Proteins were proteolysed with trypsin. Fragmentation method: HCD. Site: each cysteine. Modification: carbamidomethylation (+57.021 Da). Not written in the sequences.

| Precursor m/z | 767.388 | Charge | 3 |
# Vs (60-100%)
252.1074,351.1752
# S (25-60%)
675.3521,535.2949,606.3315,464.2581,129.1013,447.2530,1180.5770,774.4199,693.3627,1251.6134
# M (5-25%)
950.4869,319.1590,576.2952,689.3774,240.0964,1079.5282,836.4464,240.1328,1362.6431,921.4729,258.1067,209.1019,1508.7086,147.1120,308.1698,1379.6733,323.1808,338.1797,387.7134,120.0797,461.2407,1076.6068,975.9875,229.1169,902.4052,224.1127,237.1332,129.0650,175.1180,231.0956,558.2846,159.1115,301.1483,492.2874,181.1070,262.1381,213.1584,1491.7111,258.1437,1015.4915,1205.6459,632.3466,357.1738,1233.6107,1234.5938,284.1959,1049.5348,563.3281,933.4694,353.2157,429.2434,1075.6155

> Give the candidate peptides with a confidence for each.
(carb)-AHVLAASVEQATENFLEKGDK [99%]

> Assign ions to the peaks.
immonium F: 120.0797
y1-H2O: 129.1013
y1: 147.1120
int. VL: 213.1584
a2: 224.1127
int. VE: 229.1169
int. TE: 231.0956
int. HV: 237.1332
int. EQ-H2O: 240.0964
int. EK-H2O: 240.1328
b2: 252.1074
int. EQ: 258.1067
int. EK: 258.1437
y2: 262.1381
int. VLA: 284.1959
y3-H2O: 301.1483
y3: 319.1590
a3: 323.1808
b7-H2O^2+: 338.1797
b3: 351.1752
int. VEQ: 357.1738
b8-H2O^2+: 387.7134
y4-H2O: 429.2434
y4: 447.2530
b9^2+: 461.2407
b4: 464.2581
b5: 535.2949
y5-H2O: 558.2846
y5: 576.2952
b6: 606.3315
b7-H2O: 675.3521
y6: 689.3774
b7: 693.3627
b8-H2O: 774.4199
y7: 836.4464
b9: 921.4729
y8-NH3: 933.4694
y8: 950.4869
b10: 1049.5348
y9: 1079.5282
y10: 1180.5770
y11-H2O: 1233.6107
y11-NH3: 1234.5938
y11: 1251.6134
y12-NH3: 1362.6431
y12: 1379.6733
y13: 1508.7086

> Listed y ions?
y1, y2, y3, y4, y5, y6, y7, y8, y9, y10, y11, y12 and y13.